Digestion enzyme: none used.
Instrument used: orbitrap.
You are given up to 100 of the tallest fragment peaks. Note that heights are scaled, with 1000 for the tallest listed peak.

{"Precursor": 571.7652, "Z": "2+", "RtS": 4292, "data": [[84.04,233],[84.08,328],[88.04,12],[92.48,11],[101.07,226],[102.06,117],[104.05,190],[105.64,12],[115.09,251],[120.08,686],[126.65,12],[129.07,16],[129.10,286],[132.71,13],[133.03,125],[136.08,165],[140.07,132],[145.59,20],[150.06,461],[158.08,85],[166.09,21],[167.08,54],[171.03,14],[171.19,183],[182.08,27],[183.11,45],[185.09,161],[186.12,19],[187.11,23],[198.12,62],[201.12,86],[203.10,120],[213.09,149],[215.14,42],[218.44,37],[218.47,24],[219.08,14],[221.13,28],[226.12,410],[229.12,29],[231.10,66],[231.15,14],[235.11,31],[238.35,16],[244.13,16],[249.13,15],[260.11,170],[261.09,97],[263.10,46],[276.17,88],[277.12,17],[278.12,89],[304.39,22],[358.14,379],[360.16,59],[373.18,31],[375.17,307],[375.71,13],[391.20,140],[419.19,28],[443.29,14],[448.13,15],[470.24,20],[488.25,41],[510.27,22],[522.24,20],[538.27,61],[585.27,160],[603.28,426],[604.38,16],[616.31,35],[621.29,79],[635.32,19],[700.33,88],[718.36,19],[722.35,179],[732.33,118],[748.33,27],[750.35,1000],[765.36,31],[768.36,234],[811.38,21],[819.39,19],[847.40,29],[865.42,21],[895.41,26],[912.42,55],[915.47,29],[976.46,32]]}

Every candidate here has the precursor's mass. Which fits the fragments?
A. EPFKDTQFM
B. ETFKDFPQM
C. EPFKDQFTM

B, peptide ETFKDFPQM. b and y ions matched to peaks: 1 for A, 9 for B and 2 for C.

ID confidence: high, 99%
Peak labels: imm(K-NH3) (84.08) | imm(D) (88.04) | imm(Q) (101.07) | a1 (102.06) | imm(M) (104.05) | imm(F) (120.08) | y1 (150.06) | internal PQ-CO (198.12) | a2 (203.10) | b2-H2O (213.09) | internal TF-CO (221.13) | internal PQ (226.12) | b2 (231.10) | internal DF-CO (235.11) | internal KD (244.13) | internal TF (249.13) | y2-H2O (260.11) | y2-NH3 (261.09) | internal DF (263.10) | internal FK (276.17) | y2 (278.12) | y3-NH3 (358.14) | b3-H2O (360.16) | internal FPQ (373.18) | y3 (375.17) | internal FKD (391.20) | b4-H2O (488.25) | y4 (522.24) | internal FKDF (538.27) | b5-H2O (603.28) | b5 (621.29) | y6-NH3 (748.33) | b6-H2O (750.35) | y6 (765.36) | b6 (768.36) | b7-H2O (847.40) | y7-NH3 (895.41) | y7 (912.42)